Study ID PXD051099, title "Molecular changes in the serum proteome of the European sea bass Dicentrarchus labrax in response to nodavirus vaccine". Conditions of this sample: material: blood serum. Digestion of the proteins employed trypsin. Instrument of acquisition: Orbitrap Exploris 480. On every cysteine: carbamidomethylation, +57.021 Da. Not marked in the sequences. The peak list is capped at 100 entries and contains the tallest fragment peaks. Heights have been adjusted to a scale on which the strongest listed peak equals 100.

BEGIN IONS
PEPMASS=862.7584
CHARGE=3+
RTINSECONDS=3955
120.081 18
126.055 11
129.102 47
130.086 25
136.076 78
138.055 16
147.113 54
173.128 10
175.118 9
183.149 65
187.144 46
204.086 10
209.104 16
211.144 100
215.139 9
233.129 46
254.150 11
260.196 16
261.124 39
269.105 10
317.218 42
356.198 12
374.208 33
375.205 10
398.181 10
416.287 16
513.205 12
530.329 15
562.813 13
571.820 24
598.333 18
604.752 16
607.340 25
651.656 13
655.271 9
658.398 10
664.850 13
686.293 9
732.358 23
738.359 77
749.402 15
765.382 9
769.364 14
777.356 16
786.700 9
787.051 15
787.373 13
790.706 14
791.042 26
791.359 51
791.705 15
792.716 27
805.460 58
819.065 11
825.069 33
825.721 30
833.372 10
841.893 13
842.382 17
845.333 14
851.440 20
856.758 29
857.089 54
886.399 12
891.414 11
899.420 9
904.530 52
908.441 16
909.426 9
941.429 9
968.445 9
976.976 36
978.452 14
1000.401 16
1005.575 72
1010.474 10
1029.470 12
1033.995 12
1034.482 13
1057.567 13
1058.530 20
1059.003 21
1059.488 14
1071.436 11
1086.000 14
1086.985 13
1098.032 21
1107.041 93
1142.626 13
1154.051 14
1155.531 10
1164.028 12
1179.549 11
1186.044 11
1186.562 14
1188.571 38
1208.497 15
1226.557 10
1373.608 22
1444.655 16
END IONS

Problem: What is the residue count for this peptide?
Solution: 22 residues.

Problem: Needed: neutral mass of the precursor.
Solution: (m/z − 1.00728) × 3 = 2585.253 Da.

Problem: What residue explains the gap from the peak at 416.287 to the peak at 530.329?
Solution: Observed difference: 114.042. Matching residue: asparagine (N). Residue mass: 114.043.

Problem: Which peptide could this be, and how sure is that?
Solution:
1. LPYPYHDEKDDAHTVFQNVGLK (confidence 99%)

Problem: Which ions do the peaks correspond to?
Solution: F immonium (120.081), y(1)-H2O (129.102), y(1)-NH3 (130.086), Y immonium (136.076), y(1) (147.113), a(2) (183.149), int. AH (209.104), b(2) (211.144), int. PY-CO (233.129), y(2) (260.196), int. PY (261.124), y(3) (317.218), b(3)-H2O (356.198), b(3) (374.208), int. VFQ (375.205), int. PYH (398.181), y(4) (416.287), y(5) (530.329), y(10)-H2O²⁺ (562.813), y(10)²⁺ (571.820), y(11)-H2O²⁺ (598.333), y(11)²⁺ (607.340), y(6) (658.398), y(12)²⁺ (664.850), y(19)³⁺ (738.359), b(13)²⁺ (791.359), y(20)³⁺ (792.716), y(7) (805.460), y(21)³⁺ (825.069), b(14)-NH3²⁺ (833.372), precursor-H2O³⁺ (856.758), precursor-NH3³⁺ (857.089), b(7) (886.399), b(15)²⁺ (891.414), y(8) (904.530), y(16)²⁺ (908.441), y(17)²⁺ (976.976), y(9) (1005.575), b(18)²⁺ (1086.000), y(19)-H2O²⁺ (1098.032), y(19)²⁺ (1107.041), y(10) (1142.626), b(20)-NH3²⁺ (1155.531), b(20)²⁺ (1164.028), y(20)-H2O²⁺ (1179.549), y(20)²⁺ (1188.571), b(11) (1373.608), b(12) (1444.655)